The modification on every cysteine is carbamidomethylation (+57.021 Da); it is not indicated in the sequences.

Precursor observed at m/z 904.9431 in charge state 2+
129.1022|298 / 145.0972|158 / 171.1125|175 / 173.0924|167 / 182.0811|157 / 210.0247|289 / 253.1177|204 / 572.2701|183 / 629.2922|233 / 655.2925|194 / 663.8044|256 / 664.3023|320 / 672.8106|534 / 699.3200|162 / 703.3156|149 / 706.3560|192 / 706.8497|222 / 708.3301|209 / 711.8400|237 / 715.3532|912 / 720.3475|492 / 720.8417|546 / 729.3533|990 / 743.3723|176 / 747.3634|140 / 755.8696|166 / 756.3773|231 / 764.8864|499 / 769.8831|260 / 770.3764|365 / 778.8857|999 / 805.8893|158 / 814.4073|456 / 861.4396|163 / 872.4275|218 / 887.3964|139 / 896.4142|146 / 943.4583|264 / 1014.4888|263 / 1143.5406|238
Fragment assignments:
182.0811  y1
253.1177  y2
173.0924  b2
743.3723  b7
872.4275  b8
943.4583  b9
1014.4888  b10
1143.5406  b11
572.2701  b11++
629.2922  b12++
672.8106  b13++
729.3533  b14++
778.8857  b15++
814.4073  b16++
663.8044  b13-H2O++
664.3023  b13-NH3++
720.3475  b14-H2O++
720.8417  b14-NH3++
769.8831  b15-H2O++
770.3764  b15-NH3++
805.8893  b16-NH3++
145.0972  a2
896.4142  precursor-NH3++
171.1125  int(VA)
Call: ATGNDRKEAAENSLVAY
How sure: 99%
Modifications: none
Molecular formula: C75H121N23O29
Error: +0.9 ppm
Explained intensity: 65%
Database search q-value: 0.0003
Order not shown by the fragments: A1-T2, G3-K7

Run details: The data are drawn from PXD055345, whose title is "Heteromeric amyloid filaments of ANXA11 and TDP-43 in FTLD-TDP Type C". The sample derives from Homo sapiens. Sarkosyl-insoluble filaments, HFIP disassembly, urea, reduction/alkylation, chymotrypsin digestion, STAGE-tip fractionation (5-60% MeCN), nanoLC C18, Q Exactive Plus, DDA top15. Sample conditions: material: prefrontal cortex, sarkosyl-insoluble filament extract; clinical group: FTLD-TDP type C; extract: sarkosyl-insoluble, chymotrypsin digest; fraction: 1. Digestion was done with chymotrypsin. Precursors were fragmented using HCD; instrument: Q Exactive Plus.